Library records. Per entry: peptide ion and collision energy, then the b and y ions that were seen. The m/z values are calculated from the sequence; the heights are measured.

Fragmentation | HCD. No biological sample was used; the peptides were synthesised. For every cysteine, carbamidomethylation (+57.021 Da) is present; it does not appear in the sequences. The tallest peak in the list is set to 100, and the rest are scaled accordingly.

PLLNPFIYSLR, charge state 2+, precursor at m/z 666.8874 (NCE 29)
175.119 = 28% y1+
211.144 = 91% b2+
288.203 = 7% y2+
324.228 = 40% b3+
438.271 = 45% b4+
448.255 = 7% y7++
538.298 = 13% y4+
682.392 = 8% b6+
895.504 = 100% y7+
1009.547 = 50% y8+
1122.631 = 37% y9+

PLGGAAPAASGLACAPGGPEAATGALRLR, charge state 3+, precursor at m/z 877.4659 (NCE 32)
175.119 = 8% y1+
211.144 = 6% b2+
268.166 = 11% b3+
288.203 = 1% y2+
325.187 = 11% b4+
396.224 = 12% b5+
467.261 = 17% b6+
635.351 = 2% b8+
683.383 = 8% y14++
718.902 = 4% y15++
798.917 = 4% y16++
834.436 = 5% y17++
919.489 = 7% y19++
928.569 = 3% y9+
963.005 = 10% y20++
998.523 = 9% y21++
1034.042 = 5% y22++
1082.568 = 100% y23++
1118.087 = 27% y24++
1153.605 = 8% y25++
1182.116 = 24% y26++
1365.760 = 2% y14+

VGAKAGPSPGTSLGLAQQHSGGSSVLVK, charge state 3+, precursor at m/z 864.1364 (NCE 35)
147.113 = 100% y1+
157.097 = 64% b2+
228.134 = 42% b3+
246.181 = 69% y2+
356.229 = 22% b4+
359.265 = 42% y3+
427.266 = 76% b5+
458.334 = 7% y4+
484.288 = 40% b6+
590.820 = 7% b14++
668.373 = 39% b8+
746.441 = 29% y8+
833.473 = 41% y9+
834.457 = 20% y17++
879.468 = 12% b19++
922.984 = 7% b20++
962.018 = 14% y20++
970.532 = 37% y10+
1005.534 = 7% y21++
1067.038 = 10% b24++
1116.572 = 7% b25++
1123.611 = 6% b13+
1180.632 = 14% b14+
1226.649 = 8% y12+
1297.686 = 17% y13+
1364.753 = 9% b16+
1467.791 = 16% y15+
1620.870 = 10% b18+

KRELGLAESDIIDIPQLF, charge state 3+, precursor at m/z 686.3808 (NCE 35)
166.086 = 34% y1+
279.170 = 26% y2+
285.203 = 1% b2+
349.221 = 1% b6++
384.740 = 1% b7++
407.229 = 1% y3+
414.246 = 1% b3+
449.261 = 3% b8++
492.777 = 2% b9++
504.282 = 13% y4+
527.330 = 2% b4+
550.291 = 39% b10++
606.833 = 31% b11++
617.366 = 1% y5+
663.375 = 15% b12++
697.436 = 6% b6+
720.888 = 100% b13++
768.473 = 5% b7+
777.430 = 30% b14++
825.957 = 3% b15++
889.986 = 7% b16++
897.515 = 5% b8+
984.547 = 1% b9+
1099.574 = 8% b10+
1212.658 = 4% b11+
1325.742 = 1% b12+
1440.769 = 1% b13+

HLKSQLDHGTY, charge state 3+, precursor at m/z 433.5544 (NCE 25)
182.081 = 77% y1+
233.642 = 2% b4++
251.150 = 33% b2+
283.129 = 31% y2+
297.672 = 1% b5++
353.164 = 1% y6++
354.214 = 2% b6++
379.245 = 4% b3+
411.727 = 7% b7++
477.209 = 4% y4+
480.257 = 52% b8++
508.767 = 88% b9++
524.757 = 6% y9++
559.291 = 100% b10++
581.299 = 17% y10++
592.236 = 6% y5+
705.320 = 9% y6+
707.420 = 1% b6+
822.447 = 9% b7+
920.411 = 3% y8+

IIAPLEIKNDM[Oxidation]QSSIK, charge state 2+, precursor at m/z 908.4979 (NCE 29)
147.113 = 10% y1+
227.175 = 38% b2+
260.197 = 5% y2+
298.213 = 12% b3+
347.229 = 6% y3+
395.265 = 3% b4+
434.261 = 5% y4+
508.349 = 3% b5+
590.306 = 3% y10++
637.392 = 8% b6+
654.827 = 4% y11++
709.355 = 10% y6+
711.369 = 6% y12++
750.476 = 4% b7+
759.895 = 100% y13++
795.414 = 55% y14++
824.382 = 3% y7+
851.956 = 6% y15++
938.425 = 17% y8+
1066.520 = 18% y9+
1179.604 = 15% y10+
1308.646 = 9% y11+
1421.730 = 4% y12+
1518.783 = 21% y13+
1589.820 = 3% y14+

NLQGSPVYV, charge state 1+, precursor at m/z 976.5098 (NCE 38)
228.134 = 40% b2+
281.150 = 100% y2+
356.193 = 27% b3+
413.214 = 12% b4+
477.271 = 21% y4+

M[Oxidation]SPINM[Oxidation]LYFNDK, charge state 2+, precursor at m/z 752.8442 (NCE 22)
147.113 = 2% y1+
235.075 = 31% b2+
262.140 = 5% y2+
332.127 = 1% b3+
376.183 = 8% y3+
445.212 = 7% b4+
523.251 = 16% y4+
530.742 = 1% y8++
559.254 = 3% b5+
587.284 = 1% y9++
635.810 = 100% y10++
679.326 = 3% y11++
686.314 = 10% y5+
706.290 = 3% b6+
799.398 = 5% y6+
819.374 = 4% b7+
946.434 = 4% y7+
982.437 = 4% b8+
1060.477 = 10% y8+
1129.506 = 2% b9+
1173.561 = 1% y9+
1243.549 = 1% b10+
1270.614 = 19% y10+
1357.646 = 1% y11+

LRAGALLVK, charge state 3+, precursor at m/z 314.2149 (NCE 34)
147.113 = 95% y1+
246.181 = 55% y2+
270.192 = 15% b2+
341.230 = 6% b3+
359.265 = 24% y3+
398.251 = 53% b4+
469.288 = 100% b5+
582.372 = 30% b6+

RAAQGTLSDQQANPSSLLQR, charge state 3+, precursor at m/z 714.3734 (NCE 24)
175.119 = 7% y1+
228.146 = 2% b2+
293.159 = 2% b6++
299.183 = 5% b3+
303.178 = 10% y2+
349.701 = 3% b7++
393.217 = 4% b8++
400.735 = 52% y7++
416.262 = 12% y3+
427.241 = 10% b4+
450.730 = 7% b9++
457.756 = 13% y8++
484.263 = 4% b5+
493.275 = 2% y9++
514.760 = 16% b10++
529.346 = 6% y4+
557.304 = 3% y10++
578.789 = 42% b11++
585.310 = 11% b6+
614.307 = 44% b12++
616.378 = 9% y5+
621.333 = 1% y11++
671.329 = 17% b13++
678.847 = 1% y12++
698.394 = 27% b7+
703.410 = 11% y6+
719.855 = 2% b14++
763.371 = 1% b15++
778.905 = 1% y14++
785.426 = 14% b8+
800.462 = 100% y7+
806.887 = 1% b16++
863.429 = 1% b17++
900.453 = 15% b9+
914.505 = 39% y8+
919.971 = 1% b18++
985.543 = 23% y9+
1028.512 = 13% b10+
1113.601 = 5% y10+
1156.571 = 5% b11+
1227.608 = 6% b12+
1241.660 = 1% y11+
1341.651 = 11% b13+
1443.719 = 1% y13+

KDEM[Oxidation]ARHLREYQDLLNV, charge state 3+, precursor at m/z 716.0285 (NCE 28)
118.086 = 12% y1+
232.129 = 48% y2+
244.129 = 2% b2+
345.213 = 2% y3+
575.299 = 6% y9++
787.381 = 5% b12++
844.894 = 61% b13++
901.436 = 75% b14++
951.978 = 7% y15++
957.978 = 100% b15++
1009.492 = 6% y16++
1015.000 = 37% b16++
1149.590 = 3% y9+

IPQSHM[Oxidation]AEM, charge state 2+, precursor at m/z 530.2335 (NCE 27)
150.058 = 9% y1+
211.144 = 6% b2+
279.101 = 3% y2+
339.203 = 2% b3+
350.138 = 2% y3+
355.668 = 5% b6++
391.187 = 8% b7++
425.165 = 1% y7++
455.708 = 40% b8++
473.691 = 100% y8++
497.173 = 3% y4+
563.294 = 3% b5+
634.232 = 2% y5+
710.329 = 4% b6+
721.264 = 5% y6+
781.366 = 6% b7+
849.323 = 8% y7+
910.409 = 8% b8+
946.376 = 23% y8+

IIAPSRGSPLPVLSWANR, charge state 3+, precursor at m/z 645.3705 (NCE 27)
175.119 = 3% y1+
227.175 = 28% b2+
289.162 = 2% y2+
298.213 = 8% b3+
317.159 = 1% y5++
360.199 = 7% y3+
373.701 = 1% y6++
391.730 = 2% b8++
440.256 = 6% b9++
471.761 = 38% y8++
496.798 = 4% b10++
545.324 = 9% b11++
546.278 = 10% y4+
594.859 = 5% b12++
633.310 = 33% y5+
638.398 = 1% b6+
651.401 = 1% b13++
694.917 = 1% b14++
726.907 = 1% y13++
746.394 = 31% y6+
770.423 = 1% y14++
782.452 = 5% b8+
818.950 = 35% y15++
845.463 = 11% y7+
854.468 = 100% y16++
879.505 = 4% b9+
880.496 = 2% b17++
911.010 = 10% y17++
942.516 = 33% y8+
992.589 = 37% b10+
1055.600 = 1% y9+
1188.710 = 3% b12+

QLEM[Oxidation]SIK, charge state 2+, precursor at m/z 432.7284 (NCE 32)
147.113 = 100% y1+
242.150 = 4% b2+
260.197 = 28% y2+
347.229 = 50% y3+
368.699 = 5% y6++
494.264 = 39% y4+
623.307 = 60% y5+
718.344 = 1% b6+
736.391 = 11% y6+